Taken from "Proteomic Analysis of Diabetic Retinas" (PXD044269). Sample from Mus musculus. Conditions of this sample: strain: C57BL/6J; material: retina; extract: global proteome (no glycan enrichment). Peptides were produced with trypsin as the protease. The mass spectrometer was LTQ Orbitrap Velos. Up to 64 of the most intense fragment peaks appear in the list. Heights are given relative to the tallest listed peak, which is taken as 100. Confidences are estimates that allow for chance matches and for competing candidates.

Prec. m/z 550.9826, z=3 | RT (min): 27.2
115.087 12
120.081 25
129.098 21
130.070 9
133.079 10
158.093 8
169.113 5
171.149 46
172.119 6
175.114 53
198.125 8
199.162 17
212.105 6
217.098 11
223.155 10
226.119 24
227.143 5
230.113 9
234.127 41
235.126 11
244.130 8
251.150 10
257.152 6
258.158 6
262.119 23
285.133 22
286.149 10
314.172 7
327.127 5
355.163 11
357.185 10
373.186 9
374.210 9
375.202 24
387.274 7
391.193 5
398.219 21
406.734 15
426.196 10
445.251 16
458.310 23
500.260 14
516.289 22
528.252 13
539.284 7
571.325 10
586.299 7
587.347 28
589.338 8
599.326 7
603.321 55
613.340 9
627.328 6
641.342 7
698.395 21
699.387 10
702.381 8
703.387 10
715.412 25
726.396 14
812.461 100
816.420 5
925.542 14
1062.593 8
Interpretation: VVDKFHIPQEALVR [0.99]
Elemental formula: C76H123N21O20; Error: +0.4 ppm; Explained intensity: 41%; Bonds covered: 8 of 13; Protein: Rod cGMP-specific 3',5'-cyclic phosphodiesterase subunit alpha (Pde6a, P27664); Residues: 531-544; Neutral mass: 1649.926 Da; Residues whose order the peaks leave open: V1-D3, K4-F5, L12-R14
Fragment ions:
120.081,F immonium
158.093,y1-NH3
171.149,a2
314.172,b3
355.163,internal PQE
387.274,y3
398.219,y7-NH3^2+
406.734,y7^2+
426.196,internal PQEA
458.310,y4
539.284,internal PQEAL
571.325,b5-H2O
587.347,y5
589.338,b5
698.395,y6-NH3
715.412,y6
726.396,b6
812.461,y7
925.542,y8
1062.593,y9
Further peaks fit a co-eluting peptide: NFILDQTNVSAAAQR [z=3] - b2 262.119, b3 375.202, y4 445.251, y5 516.289, y6 603.321